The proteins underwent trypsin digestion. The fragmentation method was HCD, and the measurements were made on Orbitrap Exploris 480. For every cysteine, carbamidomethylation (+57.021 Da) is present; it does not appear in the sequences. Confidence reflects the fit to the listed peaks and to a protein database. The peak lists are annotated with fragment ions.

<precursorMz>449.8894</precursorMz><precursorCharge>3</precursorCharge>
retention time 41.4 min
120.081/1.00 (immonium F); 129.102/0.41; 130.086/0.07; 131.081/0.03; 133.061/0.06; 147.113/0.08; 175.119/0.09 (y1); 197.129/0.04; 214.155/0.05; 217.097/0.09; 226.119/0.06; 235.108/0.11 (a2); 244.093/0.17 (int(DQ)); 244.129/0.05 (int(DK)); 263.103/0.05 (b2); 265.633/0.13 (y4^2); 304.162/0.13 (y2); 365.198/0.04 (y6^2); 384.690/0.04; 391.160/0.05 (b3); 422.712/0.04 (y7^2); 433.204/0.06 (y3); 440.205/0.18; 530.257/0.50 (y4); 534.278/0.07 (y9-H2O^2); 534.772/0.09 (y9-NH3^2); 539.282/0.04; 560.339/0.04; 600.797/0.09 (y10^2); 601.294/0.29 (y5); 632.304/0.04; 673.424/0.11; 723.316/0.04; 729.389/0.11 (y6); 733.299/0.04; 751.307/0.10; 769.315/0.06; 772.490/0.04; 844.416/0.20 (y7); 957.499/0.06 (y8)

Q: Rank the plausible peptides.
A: FDQIDKAPEER
Certainty: firm, 99%

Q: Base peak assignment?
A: Peak m/z 120.081 -> immonium F: the immonium ion of phenylalanine.

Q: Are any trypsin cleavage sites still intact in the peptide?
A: Missed cleavage count: 1; located after K6.

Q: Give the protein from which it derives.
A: Elongation factor Tu (tuf, A0A857DGL7), residues 47 to 57.